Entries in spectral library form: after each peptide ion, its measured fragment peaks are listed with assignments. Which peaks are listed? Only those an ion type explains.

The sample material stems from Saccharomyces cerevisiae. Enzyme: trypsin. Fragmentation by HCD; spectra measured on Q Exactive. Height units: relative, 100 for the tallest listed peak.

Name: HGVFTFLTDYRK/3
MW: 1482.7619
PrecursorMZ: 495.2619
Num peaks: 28
120.080 100 immonium F
129.102 14 y1-H2O+
130.086 3 y1-NH3+
136.075 24 immonium Y
147.112 6 y1+
195.087 15 b2+
221.128 10 internal FT-CO
231.112 2 internal FT-H2O
249.122 4 internal FT
266.160 8 a3+
276.144 11 b3-H2O+
294.154 17 b3+
330.163 2 internal LTD
341.678 8 y5++
413.227 6 a4+
441.223 17 b4+
449.248 3 y3-NH3+
466.275 53 y3+
514.275 3 a5+
524.259 28 b5-H2O+
542.269 16 b5+
581.303 8 y4+
661.343 2 a6+
664.338 3 y5-H2O+
671.323 10 b6-H2O+
682.350 32 y5+
689.338 17 b6+
795.433 12 y6+
P(correct): 99%